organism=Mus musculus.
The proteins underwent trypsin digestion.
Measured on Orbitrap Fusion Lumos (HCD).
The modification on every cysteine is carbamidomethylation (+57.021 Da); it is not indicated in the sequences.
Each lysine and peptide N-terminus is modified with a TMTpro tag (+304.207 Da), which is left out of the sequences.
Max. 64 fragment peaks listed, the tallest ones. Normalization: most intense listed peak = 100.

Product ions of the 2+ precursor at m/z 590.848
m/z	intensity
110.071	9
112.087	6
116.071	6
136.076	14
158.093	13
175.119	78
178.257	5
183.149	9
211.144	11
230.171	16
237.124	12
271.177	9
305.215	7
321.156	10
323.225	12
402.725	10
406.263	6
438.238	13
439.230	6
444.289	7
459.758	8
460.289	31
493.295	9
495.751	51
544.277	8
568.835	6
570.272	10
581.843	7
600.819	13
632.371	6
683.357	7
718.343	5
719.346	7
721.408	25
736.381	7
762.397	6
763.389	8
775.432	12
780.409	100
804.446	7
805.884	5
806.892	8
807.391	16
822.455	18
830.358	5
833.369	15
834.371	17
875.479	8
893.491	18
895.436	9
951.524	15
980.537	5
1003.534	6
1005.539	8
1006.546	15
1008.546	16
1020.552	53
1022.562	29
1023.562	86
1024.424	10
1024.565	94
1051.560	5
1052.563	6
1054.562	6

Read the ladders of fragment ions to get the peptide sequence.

The precursor ion at m/z 590.848 carries charge 2+, so its neutral mass is 1179.681 Da.

y series from the C-terminal end, starting value H2O + H+ (19.018):
y1 175.119: +156.101 = R
y? 460.289: +285.170 = a gap, left open
y? 775.432: +315.143 = a gap, left open
Subtract the last y ion from the whole peptide (MH+): 405.26 = T with the terminal +304.21

b fragments, read from the N-terminus, starting with one proton (1.007):
b1 406.263: +405.256 = T with the terminal +304.21
b2 493.295: +87.032 = S
b4 721.408: +228.113 = possibly D + L/I, or E + V, or M + P (order not shown)
b5 822.455: +101.047 = T
b6 893.491: +71.036 = A
From the final b ion to the full peptide (MH+, water subtracted): 269.19 = possibly L/I + R (order not shown)

From b 893.491, y 175.119 and the neutral mass: 113.09 = L/I

Result: TS<228.113>TALR, incomplete where a mass is shown. L is written for L/I.

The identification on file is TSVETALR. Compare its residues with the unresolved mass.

VE accounts for the 228.113 gap (calc. 228.111).
Peptide mass: 1179.678 Da (calculated).

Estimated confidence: very strong
Fragment annotation:
y1: 175.119
y4: 460.289
y7: 775.432
b1: 406.263
b2: 493.295
b4: 721.408
b5: 822.455
b6: 893.491
y1-NH3: 158.093
y2-NH3: 271.177
b5-H2O: 804.446
b6-H2O: 875.479
parent-H2O++: 581.843
Imm-R-NH3: 112.087
tag ion: 305.215